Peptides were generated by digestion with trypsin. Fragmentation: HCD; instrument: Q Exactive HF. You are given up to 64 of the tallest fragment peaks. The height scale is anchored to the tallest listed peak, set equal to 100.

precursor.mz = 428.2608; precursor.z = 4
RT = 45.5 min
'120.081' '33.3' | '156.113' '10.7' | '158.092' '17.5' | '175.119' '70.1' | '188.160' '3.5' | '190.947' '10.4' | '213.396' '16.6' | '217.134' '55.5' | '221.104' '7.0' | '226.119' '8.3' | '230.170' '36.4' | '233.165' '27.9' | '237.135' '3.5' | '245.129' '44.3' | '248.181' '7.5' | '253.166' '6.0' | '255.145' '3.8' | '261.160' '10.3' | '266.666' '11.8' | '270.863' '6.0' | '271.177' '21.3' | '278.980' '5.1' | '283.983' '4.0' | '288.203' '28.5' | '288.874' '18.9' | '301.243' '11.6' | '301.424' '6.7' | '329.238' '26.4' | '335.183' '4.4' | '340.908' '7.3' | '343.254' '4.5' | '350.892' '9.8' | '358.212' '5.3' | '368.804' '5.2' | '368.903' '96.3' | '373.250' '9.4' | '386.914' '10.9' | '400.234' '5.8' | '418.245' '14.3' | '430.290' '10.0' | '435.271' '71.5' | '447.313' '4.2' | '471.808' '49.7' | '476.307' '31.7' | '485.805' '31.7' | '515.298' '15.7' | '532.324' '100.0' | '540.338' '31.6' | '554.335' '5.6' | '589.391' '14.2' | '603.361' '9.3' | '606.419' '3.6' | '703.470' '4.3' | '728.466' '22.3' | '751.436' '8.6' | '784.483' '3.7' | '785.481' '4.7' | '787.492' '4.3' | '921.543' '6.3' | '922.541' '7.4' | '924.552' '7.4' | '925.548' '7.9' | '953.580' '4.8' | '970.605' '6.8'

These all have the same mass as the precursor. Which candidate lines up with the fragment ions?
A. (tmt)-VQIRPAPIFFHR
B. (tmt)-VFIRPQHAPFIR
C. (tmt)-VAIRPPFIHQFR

Option B. b and y ion matches: 2 for A, 13 for B and 2 for C.

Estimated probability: 0.99
Annotated peaks: immonium F at 120.081, y1-NH3 at 158.092, y1 at 175.119, internal PF-CO at 217.134, internal PQ at 226.119, intact tag at 230.170, internal FI-CO at 233.165, internal PF at 245.129, internal FI at 261.160, y4^2 at 266.666, y2-NH3 at 271.177, y2 at 288.203, a1 at 301.243, b1 at 329.238, internal PFI at 358.212, b4^2 at 373.250, y3-NH3 at 418.245, y3 at 435.271, b2 at 476.307, b6^2 at 485.805, y4-NH3 at 515.298, y4 at 532.324, b7^2 at 554.335, b3 at 589.391, y5 at 603.361, b4-NH3 at 728.466, b6-NH3 at 953.580, b6 at 970.605